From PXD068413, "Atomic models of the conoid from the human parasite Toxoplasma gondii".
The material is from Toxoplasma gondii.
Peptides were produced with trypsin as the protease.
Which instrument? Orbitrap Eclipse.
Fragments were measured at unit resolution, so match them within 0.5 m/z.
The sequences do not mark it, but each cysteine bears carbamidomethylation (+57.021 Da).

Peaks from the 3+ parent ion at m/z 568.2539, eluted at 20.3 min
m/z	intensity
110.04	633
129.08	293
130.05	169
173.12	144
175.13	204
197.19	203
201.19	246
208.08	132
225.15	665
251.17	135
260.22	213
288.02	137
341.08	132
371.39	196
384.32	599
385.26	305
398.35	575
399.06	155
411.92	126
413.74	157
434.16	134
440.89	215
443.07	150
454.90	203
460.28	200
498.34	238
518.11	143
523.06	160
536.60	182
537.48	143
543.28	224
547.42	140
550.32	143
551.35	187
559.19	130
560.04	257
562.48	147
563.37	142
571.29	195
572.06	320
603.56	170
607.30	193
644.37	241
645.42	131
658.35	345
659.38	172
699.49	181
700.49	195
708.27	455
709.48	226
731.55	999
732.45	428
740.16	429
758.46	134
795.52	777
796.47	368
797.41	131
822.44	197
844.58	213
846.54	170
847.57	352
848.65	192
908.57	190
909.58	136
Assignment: SHCLCHLSTGDM(+15.99)LR [0.99]
Molecular formula: C67H111N23O23S3 | Calculated monoisotopic mass: 1701.7385 Da | Precursor error: +0.8 ppm | Intensity explained: 39% | Bond coverage: 7 of 13 | Protein's organism: Toxoplasma gondii | Residues whose order the peaks leave open: S1-H2, C3-L4, H6-L7, S8-T9, D11-L13
Peak labels: y_7 (795.52); b_2 (225.15); imm. H (110.04); y_7++ or b_6++ (398.35); b_12++ or y_6 (708.27); y_12++ (740.16); y_7 isotope (796.47); b_5 (658.35); b_4 or b_8++ (498.34); y_1 (175.13); a_2 (197.19); y_8++ or b_7++ (454.90); y_5 (607.30); y_8 or b_7 (908.57); b_12-H2O++ (699.49); b_5 isotope (659.38); y_10++ (603.56); p-H2O+++ (562.48); y_4 (550.32)